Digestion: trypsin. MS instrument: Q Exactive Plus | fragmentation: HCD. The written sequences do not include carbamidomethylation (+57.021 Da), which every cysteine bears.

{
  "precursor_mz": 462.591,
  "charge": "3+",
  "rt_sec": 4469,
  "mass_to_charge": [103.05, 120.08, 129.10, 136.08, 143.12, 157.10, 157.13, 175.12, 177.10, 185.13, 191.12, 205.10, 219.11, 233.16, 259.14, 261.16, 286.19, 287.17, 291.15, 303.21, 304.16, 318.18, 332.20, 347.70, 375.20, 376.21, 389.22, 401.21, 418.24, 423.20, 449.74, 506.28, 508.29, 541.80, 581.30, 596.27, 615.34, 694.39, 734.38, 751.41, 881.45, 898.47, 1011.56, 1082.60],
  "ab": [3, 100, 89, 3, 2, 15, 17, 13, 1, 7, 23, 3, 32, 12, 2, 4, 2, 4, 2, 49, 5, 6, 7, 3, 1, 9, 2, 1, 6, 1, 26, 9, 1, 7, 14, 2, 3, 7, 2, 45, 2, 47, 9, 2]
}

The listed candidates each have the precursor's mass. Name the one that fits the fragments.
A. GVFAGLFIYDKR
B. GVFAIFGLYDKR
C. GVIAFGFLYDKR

Answer: B (GVFAIFGLYDKR).

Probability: 0.99
Peaks accounted for: [(120.08, "imm F"), (129.10, "a2"), (303.21, "y2"), (898.47, "y7"), (751.41, "y6"), (219.11, "int. FA"), (449.74, "y7++"), (191.12, "int. FA-CO"), (157.13, "int. AI-CO"), (157.10, "b2"), (581.30, "y4"), (175.12, "y1"), (233.16, "int. IF-CO"), (506.28, "y8++"), (376.21, "y6++"), (1011.56, "y8"), (332.20, "int. FAI"), (541.80, "y9++"), (694.39, "y5"), (185.13, "int. AI"), (318.18, "int. VFA"), (418.24, "y3"), (304.16, "b3"), (261.16, "int. IF"), (205.10, "int. FG"), (615.34, "y10++"), (136.08, "imm Y"), (347.70, "y5++"), (389.22, "int. AIFG"), (1082.60, "y9"), (291.15, "y4++"), (881.45, "y7-NH3"), (286.19, "y2-NH3"), (734.38, "y6-NH3"), (375.20, "b4"), (177.10, "int. FG-CO"), (401.21, "y3-NH3")]